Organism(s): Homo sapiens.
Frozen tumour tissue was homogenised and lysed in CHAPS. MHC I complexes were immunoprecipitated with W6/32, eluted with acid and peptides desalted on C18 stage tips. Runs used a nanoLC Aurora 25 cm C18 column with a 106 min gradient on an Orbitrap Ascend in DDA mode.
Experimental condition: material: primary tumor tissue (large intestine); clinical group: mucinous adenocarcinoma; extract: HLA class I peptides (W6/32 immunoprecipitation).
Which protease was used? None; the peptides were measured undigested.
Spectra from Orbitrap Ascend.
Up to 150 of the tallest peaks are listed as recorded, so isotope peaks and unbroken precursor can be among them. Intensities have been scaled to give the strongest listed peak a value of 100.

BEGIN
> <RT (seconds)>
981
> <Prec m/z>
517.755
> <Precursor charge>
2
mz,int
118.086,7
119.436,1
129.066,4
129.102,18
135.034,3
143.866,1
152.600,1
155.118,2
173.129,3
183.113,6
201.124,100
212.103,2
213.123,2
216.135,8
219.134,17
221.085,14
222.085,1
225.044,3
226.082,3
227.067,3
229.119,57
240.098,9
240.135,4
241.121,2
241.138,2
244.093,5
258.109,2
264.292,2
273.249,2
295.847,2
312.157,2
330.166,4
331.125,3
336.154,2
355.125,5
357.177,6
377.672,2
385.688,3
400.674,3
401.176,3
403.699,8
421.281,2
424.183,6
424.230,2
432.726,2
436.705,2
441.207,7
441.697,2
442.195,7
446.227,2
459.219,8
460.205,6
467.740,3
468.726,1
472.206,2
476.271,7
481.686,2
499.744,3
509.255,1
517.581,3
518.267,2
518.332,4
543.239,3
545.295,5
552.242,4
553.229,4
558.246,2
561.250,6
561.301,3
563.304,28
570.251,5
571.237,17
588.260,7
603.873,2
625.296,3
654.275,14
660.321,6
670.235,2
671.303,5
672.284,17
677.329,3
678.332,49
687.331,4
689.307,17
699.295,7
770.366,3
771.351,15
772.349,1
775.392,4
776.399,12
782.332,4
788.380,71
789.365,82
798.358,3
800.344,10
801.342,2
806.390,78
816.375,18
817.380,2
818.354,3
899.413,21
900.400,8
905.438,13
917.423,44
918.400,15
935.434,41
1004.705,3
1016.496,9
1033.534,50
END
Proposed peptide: VEQDSKETV
Certainty: very high
Next best: none
Elemental formula: C42H71N11O19
Explained intensity: 65%
Species: Homo sapiens
Stretches of unproven order: none
Matched peaks:
201.12 a2
789.37 y7-NH3
806.39 y7
788.38 y7-H2O
229.12 b2
678.33 y6
917.42 b8
935.43 y8
563.30 y5
899.41 b8-H2O
816.38 b7
219.13 y2
918.40 y8-NH3
240.10 EQ-H2O internal
403.70 y7^2
459.22 b8^2
216.14 SK internal
900.40 b8-NH3
476.27 y4
118.09 y1
660.32 y6-H2O
357.18 b3
460.21 DSKE internal
244.09 QD internal
545.30 y5-H2O
687.33 b6
330.17 y3-H2O
798.36 b7-H2O
331.13 QDS internal
472.21 b4
258.11 EQ internal
817.38 b7 iso1
446.23 SKET internal